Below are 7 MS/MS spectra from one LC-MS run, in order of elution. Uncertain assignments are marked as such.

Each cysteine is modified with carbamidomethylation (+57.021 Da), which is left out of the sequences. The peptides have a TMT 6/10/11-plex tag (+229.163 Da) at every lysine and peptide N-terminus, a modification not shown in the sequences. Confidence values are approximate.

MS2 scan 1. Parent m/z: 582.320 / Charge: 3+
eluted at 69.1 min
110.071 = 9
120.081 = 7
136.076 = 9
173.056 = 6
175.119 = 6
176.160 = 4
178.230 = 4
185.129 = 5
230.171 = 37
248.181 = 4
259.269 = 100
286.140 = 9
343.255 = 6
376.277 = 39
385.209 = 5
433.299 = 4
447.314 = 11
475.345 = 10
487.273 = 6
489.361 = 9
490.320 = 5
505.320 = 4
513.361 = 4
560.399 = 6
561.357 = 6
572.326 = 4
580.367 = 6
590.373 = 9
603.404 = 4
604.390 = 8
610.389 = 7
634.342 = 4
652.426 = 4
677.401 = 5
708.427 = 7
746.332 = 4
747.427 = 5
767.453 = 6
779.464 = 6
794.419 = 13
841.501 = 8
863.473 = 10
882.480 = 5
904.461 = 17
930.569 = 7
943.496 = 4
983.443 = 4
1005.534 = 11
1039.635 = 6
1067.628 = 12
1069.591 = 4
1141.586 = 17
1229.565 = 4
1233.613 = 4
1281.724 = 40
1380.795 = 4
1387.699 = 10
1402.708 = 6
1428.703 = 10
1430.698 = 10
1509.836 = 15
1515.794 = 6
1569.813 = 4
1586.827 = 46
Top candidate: LIQAADYDVEK with a sodium ion in place of a proton (+21.982 Da); the site is not settled (50%) or something else (50%)
Interpreted peaks: immonium Y (136.076), cleaved tag (230.171), b1 (343.255), y1 (376.277), y2 (505.320), y3 (604.390), y5 (882.480), y10 (1402.708)

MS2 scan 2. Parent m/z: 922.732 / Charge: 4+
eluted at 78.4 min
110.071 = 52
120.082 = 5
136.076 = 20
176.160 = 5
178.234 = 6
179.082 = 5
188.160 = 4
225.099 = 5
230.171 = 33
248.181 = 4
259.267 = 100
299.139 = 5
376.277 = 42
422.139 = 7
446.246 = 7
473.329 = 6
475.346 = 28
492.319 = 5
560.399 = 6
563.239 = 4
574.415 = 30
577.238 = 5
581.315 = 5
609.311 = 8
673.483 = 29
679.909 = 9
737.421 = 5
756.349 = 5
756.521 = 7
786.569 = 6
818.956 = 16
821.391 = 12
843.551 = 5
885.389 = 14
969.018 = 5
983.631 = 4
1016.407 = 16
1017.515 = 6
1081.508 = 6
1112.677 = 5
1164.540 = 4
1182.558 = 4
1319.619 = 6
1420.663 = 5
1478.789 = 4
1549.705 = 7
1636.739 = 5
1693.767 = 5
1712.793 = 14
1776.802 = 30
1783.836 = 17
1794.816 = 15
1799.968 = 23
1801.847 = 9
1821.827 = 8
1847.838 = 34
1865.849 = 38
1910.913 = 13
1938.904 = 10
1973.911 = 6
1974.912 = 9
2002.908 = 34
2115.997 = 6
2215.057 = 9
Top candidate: TDYM(ox)EPVTHTESGTAHIVLAEGDNSIVVVK at M+1 (95%)
Interpreted peaks: immonium H (110.071), immonium Y (136.076), cleaved tag (230.171), y1 (376.277), b2 (446.246), y2 (475.346), y3 (574.415), a3 (581.315), b3 (609.311), y4 (673.483), b4 (756.349), y5 (786.569), b5-CH4SO (821.391), b5 (885.389), b7-CH4SO (1017.515), b7 (1081.508), b8-H2O (1164.540), b8 (1182.558), b9 (1319.619), b10 (1420.663), b11 (1549.705), b12 (1636.739), b13 (1693.767), b14-H2O (1776.802), b14 (1794.816), b15-CH4SO (1801.847), b15-H2O (1847.838), b15 (1865.849), b16-CH4SO (1938.904), a16 (1974.912), b16 (2002.908), b17 (2115.997), b18 (2215.057)

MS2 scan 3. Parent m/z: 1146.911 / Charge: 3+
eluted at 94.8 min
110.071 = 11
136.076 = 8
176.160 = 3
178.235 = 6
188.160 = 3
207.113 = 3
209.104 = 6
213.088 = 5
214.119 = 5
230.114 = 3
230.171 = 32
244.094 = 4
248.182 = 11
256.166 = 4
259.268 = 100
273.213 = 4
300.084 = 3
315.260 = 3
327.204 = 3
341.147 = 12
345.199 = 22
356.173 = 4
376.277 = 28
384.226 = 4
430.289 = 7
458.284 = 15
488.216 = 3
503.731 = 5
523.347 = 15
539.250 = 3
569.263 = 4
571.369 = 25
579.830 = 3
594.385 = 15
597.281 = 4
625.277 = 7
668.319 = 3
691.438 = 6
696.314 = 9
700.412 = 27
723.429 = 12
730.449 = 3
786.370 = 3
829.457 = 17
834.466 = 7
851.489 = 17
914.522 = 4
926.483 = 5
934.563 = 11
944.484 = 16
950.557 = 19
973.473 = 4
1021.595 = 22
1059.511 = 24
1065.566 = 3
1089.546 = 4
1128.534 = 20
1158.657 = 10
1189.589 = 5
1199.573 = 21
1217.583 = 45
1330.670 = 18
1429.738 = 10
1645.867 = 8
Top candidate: DILEEDDSAIVYAEPDQFHAVQEAFK at M+1 (99%)
Interpreted peaks: immonium H (110.071), immonium Y (136.076), int(HA) (209.104), int(PD) (213.088), cleaved tag (230.171), int(DQ) (244.094), int(PDQ) (341.147), b1 (345.199), int(FHA) (356.173), y1 (376.277), a2 (430.289), b2 (458.284), int(PDQF) (488.216), y2 (523.347), b3 (571.369), y8++ (579.830), y3 (594.385), int(PDQFH) (625.277), int(PDQFHA) (696.314), b4 (700.412), y4 (723.429), b5 (829.457), y5-NH3 (834.466), y5 (851.489), b6 (944.484), y6 (950.557), y7 (1021.595), b7 (1059.511), b8-H2O (1128.534), y8 (1158.657), a9 (1189.589), b9-H2O (1199.573), b9 (1217.583), b10 (1330.670), b11 (1429.738), y12 (1645.867)

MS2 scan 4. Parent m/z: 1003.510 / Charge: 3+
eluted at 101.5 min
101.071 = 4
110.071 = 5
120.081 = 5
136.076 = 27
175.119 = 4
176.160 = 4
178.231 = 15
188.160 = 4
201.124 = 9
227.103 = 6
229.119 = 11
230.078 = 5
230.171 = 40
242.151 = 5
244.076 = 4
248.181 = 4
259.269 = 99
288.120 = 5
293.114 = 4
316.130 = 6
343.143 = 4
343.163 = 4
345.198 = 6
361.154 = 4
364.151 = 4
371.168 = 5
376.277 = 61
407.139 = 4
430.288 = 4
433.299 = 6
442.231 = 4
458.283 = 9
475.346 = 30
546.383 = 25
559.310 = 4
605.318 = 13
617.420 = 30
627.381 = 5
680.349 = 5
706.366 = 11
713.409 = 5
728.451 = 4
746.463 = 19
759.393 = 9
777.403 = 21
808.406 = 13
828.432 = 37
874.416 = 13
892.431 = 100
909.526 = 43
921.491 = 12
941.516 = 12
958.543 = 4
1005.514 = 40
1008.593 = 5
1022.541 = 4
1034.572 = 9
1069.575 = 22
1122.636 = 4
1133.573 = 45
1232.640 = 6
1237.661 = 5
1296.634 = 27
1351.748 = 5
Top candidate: DLM(ox)TADLQYCTVLDNVYEAAVK at M+2 (98%)
Interpreted peaks: immonium Q (101.071), immonium Y (136.076), int(TV) (201.124), int(DL) (229.119), int(DN) (230.078), cleaved tag (230.171), int(LQ) (242.151), int(TAD) (288.120), int(YE) (293.114), int(CTV-H2O) (343.143), int(LDN) (343.163), b1 (345.198), int(CTV) (361.154), int(YEA) (364.151), y1 (376.277), a2 (430.288), int(VLDN) (442.231), b2 (458.283), y2 (475.346), y3 (546.383), b3 (605.318), y4 (617.420), b4 (706.366), b5-CH4SO (713.409), y5-H2O (728.451), y5 (746.463), b5-H2O (759.393), b5 (777.403), b6-CH4SO (828.432), b6-H2O (874.416), b6 (892.431), y6 (909.526), b7-CH4SO (941.516), b7 (1005.514), y7 (1008.593), b8-CH4SO (1069.575), y8 (1122.636), b8 (1133.573), b9-CH4SO (1232.640), y9 (1237.661), b9 (1296.634)

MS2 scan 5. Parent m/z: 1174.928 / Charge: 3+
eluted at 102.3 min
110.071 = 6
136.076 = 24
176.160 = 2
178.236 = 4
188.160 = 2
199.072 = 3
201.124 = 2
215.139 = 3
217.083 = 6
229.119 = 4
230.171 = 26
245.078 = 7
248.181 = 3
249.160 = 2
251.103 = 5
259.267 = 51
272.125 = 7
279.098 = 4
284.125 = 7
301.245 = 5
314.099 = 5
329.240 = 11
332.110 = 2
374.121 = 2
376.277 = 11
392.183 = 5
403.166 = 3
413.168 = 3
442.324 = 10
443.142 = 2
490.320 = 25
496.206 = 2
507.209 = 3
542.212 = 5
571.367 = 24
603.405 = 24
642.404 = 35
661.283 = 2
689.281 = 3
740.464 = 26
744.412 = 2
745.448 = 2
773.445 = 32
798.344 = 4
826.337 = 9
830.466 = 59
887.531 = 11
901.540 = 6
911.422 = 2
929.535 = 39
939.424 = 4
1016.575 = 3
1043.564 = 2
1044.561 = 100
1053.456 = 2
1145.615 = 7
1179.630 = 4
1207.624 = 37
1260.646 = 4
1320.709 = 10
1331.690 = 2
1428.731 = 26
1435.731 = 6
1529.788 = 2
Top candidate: VLEAMGVDYIDESEVLTPADEEFHLNK at M+1 (99%)
Interpreted peaks: immonium H (110.071), immonium Y (136.076), int(ES-H2O) (199.072), int(ID-CO) (201.124), int(LT) (215.139), int(ES) (217.083), int(ID) (229.119), cleaved tag (230.171), int(DE) (245.078), int(DY-CO) (251.103), int(GVD) (272.125), int(DY) (279.098), int(PAD) (284.125), a1 (301.245), int(DES-H2O) (314.099), b1 (329.240), int(DES) (332.110), int(DEE) (374.121), y1 (376.277), int(DYI) (392.183), int(MGVD) (403.166), int(PADE) (413.168), b2 (442.324), y2 (490.320), int(DYID) (507.209), int(PADEE) (542.212), b3 (571.367), y3 (603.405), b4 (642.404), int(PADEEF) (689.281), y4 (740.464), a5 (745.448), b5 (773.445), b6 (830.466), y5 (887.531), a7 (901.540), b7 (929.535), y6 (1016.575), b8 (1044.561), y7 (1145.615), a9 (1179.630), b9 (1207.624), y8 (1260.646), b10 (1320.709), y9 (1331.690), y10 (1428.731), b11 (1435.731), y11 (1529.788)

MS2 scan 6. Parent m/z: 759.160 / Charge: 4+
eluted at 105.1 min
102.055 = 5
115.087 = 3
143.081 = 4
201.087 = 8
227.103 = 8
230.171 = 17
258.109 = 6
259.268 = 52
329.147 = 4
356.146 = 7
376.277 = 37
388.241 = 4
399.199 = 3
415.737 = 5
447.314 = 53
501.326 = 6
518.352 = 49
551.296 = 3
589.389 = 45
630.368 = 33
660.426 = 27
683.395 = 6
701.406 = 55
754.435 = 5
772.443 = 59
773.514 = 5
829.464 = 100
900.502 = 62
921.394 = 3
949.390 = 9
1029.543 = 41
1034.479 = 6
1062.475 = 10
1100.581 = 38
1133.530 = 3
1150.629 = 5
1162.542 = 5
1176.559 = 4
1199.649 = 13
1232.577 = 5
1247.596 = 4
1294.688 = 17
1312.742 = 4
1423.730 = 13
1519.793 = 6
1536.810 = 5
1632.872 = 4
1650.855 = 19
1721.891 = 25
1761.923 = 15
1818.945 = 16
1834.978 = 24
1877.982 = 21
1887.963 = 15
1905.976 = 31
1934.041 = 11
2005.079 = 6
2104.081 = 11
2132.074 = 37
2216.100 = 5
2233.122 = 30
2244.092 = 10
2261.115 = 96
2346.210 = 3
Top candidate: ASLEAAGAEAVLANLEGSPEEIAAAAK and a sodium ion in place of a proton (+21.982 Da), position not fixed by the fragments (90%)
Interpreted peaks: immonium E (102.055), int(AA-CO) (115.087), int(AA) (143.081), int(EA) (201.087), int(PE) (227.103), cleaved tag (230.171), int(GAE) (258.109), int(EAAG) (329.147), int(PEE) (356.146), y1 (376.277), b2 (388.241), y2 (447.314), b3 (501.326), y3 (518.352), y4 (589.389), b4 (630.368), y5 (660.426), b5-H2O (683.395), b5 (701.406), b6-H2O (754.435), b6 (772.443), y6 (773.514), b7 (829.464), b8 (900.502), b9 (1029.543), b10 (1100.581), b11 (1199.649), b12 (1312.742), y12 (1423.730), y13-NH3 (1519.793), y13 (1536.810), y14 (1650.855), y15 (1721.891), b16 (1761.923), b17 (1818.945), y16 (1834.978), a18 (1877.982), b18-H2O (1887.963), b18 (1905.976), y17 (1934.041), y18 (2005.079), a20 (2104.081), b20 (2132.074), a21 (2233.122), b21-NH3 (2244.092), b21 (2261.115)

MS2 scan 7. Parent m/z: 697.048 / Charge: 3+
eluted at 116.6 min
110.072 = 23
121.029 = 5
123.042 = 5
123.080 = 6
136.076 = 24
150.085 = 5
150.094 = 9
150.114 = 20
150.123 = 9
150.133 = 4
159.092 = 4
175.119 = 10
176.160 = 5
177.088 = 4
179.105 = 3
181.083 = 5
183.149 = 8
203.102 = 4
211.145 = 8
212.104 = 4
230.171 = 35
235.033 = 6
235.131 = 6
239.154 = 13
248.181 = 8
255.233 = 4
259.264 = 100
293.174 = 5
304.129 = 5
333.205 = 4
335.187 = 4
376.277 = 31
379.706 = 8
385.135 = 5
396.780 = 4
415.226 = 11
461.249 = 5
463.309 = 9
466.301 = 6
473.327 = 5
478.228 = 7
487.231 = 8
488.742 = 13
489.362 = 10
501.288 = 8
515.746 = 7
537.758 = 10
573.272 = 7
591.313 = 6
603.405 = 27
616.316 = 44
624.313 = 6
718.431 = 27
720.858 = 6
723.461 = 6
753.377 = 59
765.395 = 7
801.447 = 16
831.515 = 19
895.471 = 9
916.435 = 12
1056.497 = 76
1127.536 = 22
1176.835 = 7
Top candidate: VGDDHYGTAILN(deam)NLK (90%)
Interpreted peaks: immonium H (110.072), immonium Y (136.076), cleaved tag (230.171), y1 (376.277), b7-H2O++ (478.228), b7++ (487.231), y2 (489.362), b3 (501.288), b8++ (537.758), b9++ (573.272), y3 (603.405), b4 (616.316), y4 (718.431), b5 (753.377), y5 (831.515), b6 (916.435), b8-H2O (1056.497), b9-H2O (1127.536)

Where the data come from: Organism: Bacillus subtilis PY79. Conditions of this sample: strain: PY79; material: mature spores; extract: high pH reversed-phase peptide fraction; fraction: 3. Digestion: trypsin. Recorded on Orbitrap Fusion.